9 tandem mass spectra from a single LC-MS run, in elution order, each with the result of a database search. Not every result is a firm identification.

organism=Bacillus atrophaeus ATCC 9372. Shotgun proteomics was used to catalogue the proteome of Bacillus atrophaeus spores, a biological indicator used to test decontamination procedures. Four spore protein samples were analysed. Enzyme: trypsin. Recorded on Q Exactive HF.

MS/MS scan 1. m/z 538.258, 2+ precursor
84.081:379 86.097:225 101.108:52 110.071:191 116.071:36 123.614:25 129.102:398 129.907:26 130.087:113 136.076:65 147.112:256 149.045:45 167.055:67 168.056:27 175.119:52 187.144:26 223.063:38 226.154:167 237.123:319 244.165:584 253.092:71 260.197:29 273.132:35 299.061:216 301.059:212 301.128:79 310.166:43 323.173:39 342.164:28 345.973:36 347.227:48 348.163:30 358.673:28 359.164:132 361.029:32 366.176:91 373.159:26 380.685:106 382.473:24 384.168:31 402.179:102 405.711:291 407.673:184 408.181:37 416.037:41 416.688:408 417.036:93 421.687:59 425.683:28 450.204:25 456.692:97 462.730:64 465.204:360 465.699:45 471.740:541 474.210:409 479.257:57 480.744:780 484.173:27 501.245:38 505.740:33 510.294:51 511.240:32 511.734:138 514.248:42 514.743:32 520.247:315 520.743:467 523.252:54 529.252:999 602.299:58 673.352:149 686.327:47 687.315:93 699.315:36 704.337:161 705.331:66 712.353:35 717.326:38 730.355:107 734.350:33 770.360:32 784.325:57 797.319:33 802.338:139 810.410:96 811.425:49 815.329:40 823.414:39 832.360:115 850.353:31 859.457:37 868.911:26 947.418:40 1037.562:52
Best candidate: none found

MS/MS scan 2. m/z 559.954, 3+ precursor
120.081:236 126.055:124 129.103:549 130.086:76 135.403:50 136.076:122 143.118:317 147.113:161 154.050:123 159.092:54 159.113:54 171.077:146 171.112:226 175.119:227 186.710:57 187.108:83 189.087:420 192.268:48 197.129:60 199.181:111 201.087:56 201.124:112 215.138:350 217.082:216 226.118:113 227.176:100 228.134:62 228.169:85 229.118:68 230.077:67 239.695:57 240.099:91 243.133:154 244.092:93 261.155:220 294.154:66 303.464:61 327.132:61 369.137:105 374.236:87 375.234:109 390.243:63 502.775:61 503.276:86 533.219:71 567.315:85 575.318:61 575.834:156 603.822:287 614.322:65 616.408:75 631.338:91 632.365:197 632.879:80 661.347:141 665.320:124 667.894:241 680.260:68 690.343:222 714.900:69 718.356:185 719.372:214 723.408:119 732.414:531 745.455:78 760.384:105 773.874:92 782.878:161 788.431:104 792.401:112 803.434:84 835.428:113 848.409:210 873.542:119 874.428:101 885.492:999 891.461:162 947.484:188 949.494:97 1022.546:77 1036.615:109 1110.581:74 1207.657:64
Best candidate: VKAEFDLNEQEINK with an M+1 precursor
Estimated confidence: 0.90
Molecular formula: C73H117N19O26
Identified fragments: 120.081 [imm(F)]; 129.103 [y1-H2O]; 130.086 [y1-NH3]; 147.113 [y1]; 228.169 [b2]; 261.155 [y2]; 374.236 [y3]; 503.276 [y4]; 575.318 [b5]; 614.322 [y5-NH3]; 631.338 [y5]; 690.343 [b6]; 760.384 [y6]; 803.434 [b7]; 874.428 [y7]

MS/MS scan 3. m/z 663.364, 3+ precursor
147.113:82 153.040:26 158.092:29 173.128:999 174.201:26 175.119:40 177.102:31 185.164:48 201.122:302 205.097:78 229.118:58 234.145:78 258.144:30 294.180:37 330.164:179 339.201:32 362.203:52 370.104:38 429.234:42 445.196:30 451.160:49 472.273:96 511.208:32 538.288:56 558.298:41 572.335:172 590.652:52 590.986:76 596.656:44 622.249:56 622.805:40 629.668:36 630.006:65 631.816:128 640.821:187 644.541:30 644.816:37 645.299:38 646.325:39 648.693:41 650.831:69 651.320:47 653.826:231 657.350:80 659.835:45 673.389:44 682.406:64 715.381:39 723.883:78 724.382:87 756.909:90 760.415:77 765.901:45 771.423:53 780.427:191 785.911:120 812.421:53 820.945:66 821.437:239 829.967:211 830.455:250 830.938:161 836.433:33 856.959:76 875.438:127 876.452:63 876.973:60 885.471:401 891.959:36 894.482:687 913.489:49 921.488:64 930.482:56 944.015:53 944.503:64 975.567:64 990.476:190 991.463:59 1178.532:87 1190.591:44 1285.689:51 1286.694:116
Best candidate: none found

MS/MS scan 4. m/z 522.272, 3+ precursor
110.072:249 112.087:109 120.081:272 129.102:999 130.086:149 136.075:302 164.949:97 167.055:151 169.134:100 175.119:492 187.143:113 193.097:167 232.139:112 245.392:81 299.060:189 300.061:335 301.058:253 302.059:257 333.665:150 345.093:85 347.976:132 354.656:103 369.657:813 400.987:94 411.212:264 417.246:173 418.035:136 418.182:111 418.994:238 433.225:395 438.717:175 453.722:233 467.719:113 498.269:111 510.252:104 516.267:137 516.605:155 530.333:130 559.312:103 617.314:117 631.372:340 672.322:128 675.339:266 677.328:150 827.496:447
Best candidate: SKGNVVDPVTLIER, carrying a calcium ion in place of two protons (+37.947 Da) at an undetermined site
Estimated confidence: 0.90
Identified fragments: 112.087 [imm(R-NH3)]; 175.119 [y1]; 369.657 [b7++]; 417.246 [y3]; 418.182 [b8++]; 467.719 [b9++]; 516.267 [precursor-H2O+++]; 516.605 [precursor-H2O+++ isotope]; 530.333 [y4]; 631.372 [y5]; 675.339 [y12++]; 827.496 [y7]

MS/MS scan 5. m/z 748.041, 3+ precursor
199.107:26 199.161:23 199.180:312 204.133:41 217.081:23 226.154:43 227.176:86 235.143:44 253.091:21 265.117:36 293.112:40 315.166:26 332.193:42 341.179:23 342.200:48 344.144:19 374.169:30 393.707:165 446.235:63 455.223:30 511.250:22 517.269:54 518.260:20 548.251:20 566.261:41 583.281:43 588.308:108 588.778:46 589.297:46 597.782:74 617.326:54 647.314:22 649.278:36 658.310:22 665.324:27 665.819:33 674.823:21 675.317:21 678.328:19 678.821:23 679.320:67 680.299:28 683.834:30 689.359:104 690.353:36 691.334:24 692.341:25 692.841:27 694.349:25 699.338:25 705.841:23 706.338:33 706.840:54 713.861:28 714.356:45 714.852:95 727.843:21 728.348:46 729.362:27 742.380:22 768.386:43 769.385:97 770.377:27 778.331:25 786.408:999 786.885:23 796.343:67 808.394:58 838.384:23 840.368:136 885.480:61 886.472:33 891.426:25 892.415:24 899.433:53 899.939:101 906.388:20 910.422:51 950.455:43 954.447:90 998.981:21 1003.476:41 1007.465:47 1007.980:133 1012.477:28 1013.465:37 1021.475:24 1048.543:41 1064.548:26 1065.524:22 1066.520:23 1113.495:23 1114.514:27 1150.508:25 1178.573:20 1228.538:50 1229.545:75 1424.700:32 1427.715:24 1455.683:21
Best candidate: LIDTPEFPKEYVPTAANQGK, carrying an aluminium ion in place of three protons (+23.958 Da) at an undetermined site
Estimated confidence: 0.90
Identified fragments: 199.107 [TP internal]; 199.180 [a2]; 204.133 [y2]; 217.081 [DT internal]; 226.154 [PK internal]; 227.176 [b2]; 265.117 [EY-CO internal]; 293.112 [EY internal]; 315.166 [y3-NH3]; 332.193 [y3]; 341.179 [PTAA internal]; 342.200 [b3]; 393.707 [y8++]; 446.235 [y4]; 455.223 [PTAAN internal]; 517.269 [y5]; 518.260 [PKEY internal]; 583.281 [PTAANQ internal]; 588.308 [y6]; 588.778 [b10-H2O++]; 589.297 [y11++]; 597.782 [b10++]; 617.326 [PKEYV internal]; 679.320 [b11++]; 689.359 [y7]; 768.386 [y8-H2O]; 769.385 [y8-NH3]; 786.408 [y8]; 840.368 [b7]; 885.480 [y9]; 891.426 [y16-H2O++]; 1048.543 [y10]; 1065.524 [b9]; 1066.520 [b9 isotope]

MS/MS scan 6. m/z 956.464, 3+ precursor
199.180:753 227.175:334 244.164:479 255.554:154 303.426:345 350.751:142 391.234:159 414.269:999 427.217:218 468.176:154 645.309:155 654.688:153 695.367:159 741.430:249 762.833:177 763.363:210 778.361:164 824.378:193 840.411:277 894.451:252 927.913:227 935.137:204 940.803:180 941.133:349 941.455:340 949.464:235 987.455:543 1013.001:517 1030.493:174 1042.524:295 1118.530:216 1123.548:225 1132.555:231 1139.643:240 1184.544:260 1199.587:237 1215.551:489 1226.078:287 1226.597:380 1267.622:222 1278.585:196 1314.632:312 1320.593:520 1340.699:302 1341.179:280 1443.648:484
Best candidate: IISGEMEADSGTYKWGVTTSQAYFPK with an M+1 precursor
Estimated confidence: 0.90
Molecular formula: C129H192N30O42S
Identified fragments: 199.180 [a2]; 227.175 [b2]; 244.164 [y2]; 391.234 [y3]; 840.411 [y7]; 941.455 [y8]; 1042.524 [y9]; 1118.530 [y20++]; 1320.593 [y24++]

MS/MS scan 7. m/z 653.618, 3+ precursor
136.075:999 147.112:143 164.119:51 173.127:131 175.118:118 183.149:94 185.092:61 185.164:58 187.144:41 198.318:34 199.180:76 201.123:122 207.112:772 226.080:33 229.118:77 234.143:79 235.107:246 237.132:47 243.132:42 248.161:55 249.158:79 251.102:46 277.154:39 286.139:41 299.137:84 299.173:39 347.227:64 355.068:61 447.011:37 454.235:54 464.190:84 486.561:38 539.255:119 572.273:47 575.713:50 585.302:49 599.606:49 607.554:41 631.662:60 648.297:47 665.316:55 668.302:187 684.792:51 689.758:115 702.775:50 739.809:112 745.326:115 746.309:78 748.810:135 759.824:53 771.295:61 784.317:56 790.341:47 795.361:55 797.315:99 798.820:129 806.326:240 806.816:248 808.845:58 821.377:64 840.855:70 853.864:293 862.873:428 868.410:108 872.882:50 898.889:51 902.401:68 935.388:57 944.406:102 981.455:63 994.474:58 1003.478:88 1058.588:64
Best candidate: AYLDELYGTSVSC[Carbamidomethyl]DLSK plus a calcium ion in place of two protons (+37.947 Da), site not determined
Estimated confidence: 0.90
Identified fragments: 136.075 [imm(Y)]; 147.112 [y1]; 173.127 [LS-CO internal]; 201.123 [LS internal]; 207.112 [a2]; 229.118 [LD internal]; 234.143 [y2]; 235.107 [b2]; 249.158 [YL-CO internal]; 277.154 [YL internal]; 347.227 [y3]; 665.316 [y12++]; 739.809 [y13-H2O++]; 748.810 [y13++]; 797.315 [y14-H2O++]; 806.326 [y14++]; 853.864 [y15-H2O++]; 862.873 [y15++]; 935.388 [y16-H2O++]; 944.406 [y16++]

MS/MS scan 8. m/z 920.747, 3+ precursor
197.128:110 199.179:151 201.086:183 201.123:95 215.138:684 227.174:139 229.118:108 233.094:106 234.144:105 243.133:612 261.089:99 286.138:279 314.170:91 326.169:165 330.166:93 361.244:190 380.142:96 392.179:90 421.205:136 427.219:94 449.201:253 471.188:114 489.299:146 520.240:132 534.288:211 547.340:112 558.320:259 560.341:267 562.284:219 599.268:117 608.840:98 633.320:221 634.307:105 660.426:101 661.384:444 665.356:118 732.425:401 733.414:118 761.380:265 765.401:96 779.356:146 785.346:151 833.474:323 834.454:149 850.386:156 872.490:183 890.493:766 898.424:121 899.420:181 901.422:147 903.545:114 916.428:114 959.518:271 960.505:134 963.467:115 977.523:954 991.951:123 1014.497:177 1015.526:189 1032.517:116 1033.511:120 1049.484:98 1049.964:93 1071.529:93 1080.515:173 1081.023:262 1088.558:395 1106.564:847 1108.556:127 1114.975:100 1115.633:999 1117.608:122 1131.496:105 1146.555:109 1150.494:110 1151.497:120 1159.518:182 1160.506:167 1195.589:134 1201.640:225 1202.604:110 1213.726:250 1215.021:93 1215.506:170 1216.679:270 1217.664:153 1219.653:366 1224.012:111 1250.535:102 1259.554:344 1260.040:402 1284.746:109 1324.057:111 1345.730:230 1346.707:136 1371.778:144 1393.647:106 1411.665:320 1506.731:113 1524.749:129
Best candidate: LEAEGYDWIKQELGIEDETVGQEA and a potassium ion in place of a proton (+37.956 Da), position not fixed by the fragments
Estimated confidence: 0.30
Identified fragments: 215.138 [a2]; 243.133 [b2]; 314.170 [b3]; 991.951 [y17++]; 1049.484 [y18++]; 1150.494 [y20-H2O++]; 1159.518 [y20++]; 1215.021 [y21-H2O++]; 1215.506 [y21-NH3++]; 1224.012 [y21++]; 1250.535 [y22-H2O++]; 1259.554 [y22++]; 1324.057 [y23++]

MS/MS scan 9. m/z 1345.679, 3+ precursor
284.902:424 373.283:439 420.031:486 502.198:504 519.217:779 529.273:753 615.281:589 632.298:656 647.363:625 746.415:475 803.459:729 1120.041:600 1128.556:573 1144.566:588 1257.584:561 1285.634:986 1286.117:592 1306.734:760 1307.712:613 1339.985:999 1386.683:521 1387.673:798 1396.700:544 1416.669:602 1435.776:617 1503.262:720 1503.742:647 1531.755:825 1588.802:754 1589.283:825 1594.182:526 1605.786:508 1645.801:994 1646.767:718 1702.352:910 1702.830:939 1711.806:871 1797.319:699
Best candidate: DANFAIIDAVVDKN[Deamidated]NVASLTFNEHEGSFLVGVAAALSSK
Estimated confidence: 0.20
Could also be: DANFAIIDAVVDKNNVASLTFN[Deamidated]EHEGSFLVGVAAALSSK, 0.20; DANFAIIDAVVDKNN[Deamidated]VASLTFNEHEGSFLVGVAAALSSK, 0.15
Identified fragments (top candidate): 502.198 [b5-NH3]; 519.217 [b5]; 615.281 [b6-NH3]; 632.298 [b6]; 647.363 [y7]; 803.459 [y9]; 1306.734 [y14]; 1339.985 [precursor-NH3+++]; 1387.673 [y27-NH3++]; 1435.776 [y15]; 1503.262 [y29++]; 1645.801 [y32++]; 1702.352 [y33++]